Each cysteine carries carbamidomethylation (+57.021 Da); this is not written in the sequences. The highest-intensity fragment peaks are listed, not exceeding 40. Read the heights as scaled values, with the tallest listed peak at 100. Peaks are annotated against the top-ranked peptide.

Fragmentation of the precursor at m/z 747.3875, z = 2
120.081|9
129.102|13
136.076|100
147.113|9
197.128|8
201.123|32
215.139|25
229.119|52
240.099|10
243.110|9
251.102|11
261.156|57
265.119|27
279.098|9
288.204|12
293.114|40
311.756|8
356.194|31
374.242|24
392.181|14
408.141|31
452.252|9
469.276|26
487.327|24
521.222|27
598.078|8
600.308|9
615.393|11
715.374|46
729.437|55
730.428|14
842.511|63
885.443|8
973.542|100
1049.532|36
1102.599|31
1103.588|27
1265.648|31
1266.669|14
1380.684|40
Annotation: y1-H2O = 129.102, immonium Y = 136.076, y1 = 147.113, a2 = 201.123, b2 = 229.119, NQ internal = 243.110, DY-CO internal = 251.102, y2 = 261.156, YE-CO internal = 265.119, DY internal = 279.098, YE internal = 293.114, LNQ internal = 356.194, y3 = 374.242, b3 = 392.181, DYE internal = 408.141, LNQL internal = 469.276, y4 = 487.327, b4 = 521.222, y5 = 615.393, y6 = 729.437, y7 = 842.511, y8 = 973.542, y9 = 1102.599, y10 = 1265.648, y11 = 1380.684
Likeliest peptide: IDYEMLNQLINK (99%)
Theoretical neutral mass: 1492.7596 Da
Error: +0.6 ppm
Backbone bonds with an ion: 11 of 11
Neutral mass: 1492.760 Da
Order not shown by the fragments: none

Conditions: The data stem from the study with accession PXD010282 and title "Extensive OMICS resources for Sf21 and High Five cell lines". The study covers Spodoptera frugiperda and Trichoplusia ni. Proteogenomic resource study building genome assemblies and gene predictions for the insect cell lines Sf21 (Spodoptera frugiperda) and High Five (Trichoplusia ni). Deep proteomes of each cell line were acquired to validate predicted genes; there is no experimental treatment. Proteins were proteolysed with trypsin. Fragment m/z values are singly charged equivalents where a charge could be assigned, and as recorded otherwise.